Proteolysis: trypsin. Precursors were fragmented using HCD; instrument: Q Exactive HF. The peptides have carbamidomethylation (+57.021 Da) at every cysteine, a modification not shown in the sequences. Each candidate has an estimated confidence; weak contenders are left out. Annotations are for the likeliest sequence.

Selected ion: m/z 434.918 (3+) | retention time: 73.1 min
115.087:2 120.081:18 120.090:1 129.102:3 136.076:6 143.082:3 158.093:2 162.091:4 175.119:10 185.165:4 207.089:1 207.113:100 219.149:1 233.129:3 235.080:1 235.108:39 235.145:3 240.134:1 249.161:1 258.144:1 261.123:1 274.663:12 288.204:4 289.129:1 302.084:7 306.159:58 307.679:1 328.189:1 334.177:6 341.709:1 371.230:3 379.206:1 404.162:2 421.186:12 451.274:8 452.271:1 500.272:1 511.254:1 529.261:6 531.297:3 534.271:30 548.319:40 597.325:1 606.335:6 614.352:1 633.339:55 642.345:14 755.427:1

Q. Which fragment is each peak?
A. y1 (175.119) | y2 (288.204) | y4 (548.319) | y4^2+ (274.663) | y7^2+ (452.271) | b2 (143.082) | b5 (529.261) | b6 (642.345) | b7 (755.427) | y1-NH3 (158.093) | y4-NH3 (531.297) | b5-H2O (511.254) | a2 (115.087) | a6 (614.352) | internal KEL (371.230) | internal EKEL (500.272) | imm Y (136.076)

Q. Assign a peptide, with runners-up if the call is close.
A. AAEKELLPYLR
Confidence: 99%
Alternatives: -